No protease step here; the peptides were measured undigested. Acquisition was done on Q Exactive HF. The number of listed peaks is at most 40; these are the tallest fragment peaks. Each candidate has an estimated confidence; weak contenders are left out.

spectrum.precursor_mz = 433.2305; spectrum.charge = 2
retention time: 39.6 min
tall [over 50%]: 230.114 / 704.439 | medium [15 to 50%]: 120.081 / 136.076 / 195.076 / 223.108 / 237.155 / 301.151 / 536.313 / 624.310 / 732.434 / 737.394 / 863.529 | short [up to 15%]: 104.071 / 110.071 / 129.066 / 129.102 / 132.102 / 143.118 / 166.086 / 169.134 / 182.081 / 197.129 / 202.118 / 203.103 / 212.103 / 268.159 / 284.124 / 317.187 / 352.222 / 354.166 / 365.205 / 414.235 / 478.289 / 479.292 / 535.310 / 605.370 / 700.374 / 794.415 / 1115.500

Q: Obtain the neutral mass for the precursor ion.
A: By the relation M = (m/z − 1.00728) × 2, M is 864.446 Da.

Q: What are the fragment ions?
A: immonium F = 120.081 | b2 = 129.066 | y1 = 166.086 | y6 = 624.310 | b8 = 700.374 | y7 = 737.394 | y8 = 794.415

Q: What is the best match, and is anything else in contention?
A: AGIGRSGTF
Certainty: very strong, 99%
Other contenders: none found

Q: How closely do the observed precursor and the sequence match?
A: Theoretical m/z 433.2300; mass error +1.2 ppm.

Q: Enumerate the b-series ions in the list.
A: b2 and b8.

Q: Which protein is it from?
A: Tyrosine-protein phosphatase non-receptor type 2 (PTPN2, P17706, Homo sapiens), residues 218 to 226; the same sequence is also encoded elsewhere (other genes: 1).